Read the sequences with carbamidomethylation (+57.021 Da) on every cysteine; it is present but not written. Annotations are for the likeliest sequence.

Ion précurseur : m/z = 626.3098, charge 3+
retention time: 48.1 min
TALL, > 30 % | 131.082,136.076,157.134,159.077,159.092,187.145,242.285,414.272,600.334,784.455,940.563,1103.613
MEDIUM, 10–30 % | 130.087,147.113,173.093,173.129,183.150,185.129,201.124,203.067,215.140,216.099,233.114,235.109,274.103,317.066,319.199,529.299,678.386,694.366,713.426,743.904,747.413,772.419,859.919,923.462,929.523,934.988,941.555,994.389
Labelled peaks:
130.087  y1-NH3
131.082  a2
136.076  immonium Y
147.113  y1
157.134  internal-AI-CO
159.077  b2
185.129  internal-AI
235.109  internal-FS
274.103  b3
414.272  y4
529.299  y5
600.334  y6
713.426  y7
784.455  y8
859.919  y16(2+)
940.563  y10
994.389  b9
1103.613  y11
Match: SADFSEHYGVAIADGPLK, probability 99%
PTMs: none
Formula: C84H125N21O28
Explained intensity: 58%
Bonds covered: 11 of 17
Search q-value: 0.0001
Observed mass: 1875.908 Da
Order not shown by the fragments: S1-A2, F4-H7, G15-L17

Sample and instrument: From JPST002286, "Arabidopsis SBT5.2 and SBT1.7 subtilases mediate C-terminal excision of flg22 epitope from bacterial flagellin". The sample: organism: Arabidopsis thaliana; strain: Columbia; material: submerged culture medium; genotype: wild type; medium: B5 liquid medium with 1% sucrose; extract: Lys-C/trypsin digest. Digested with trypsin. For these measurements the instrument was Q Exactive and fragmentation was done by HCD.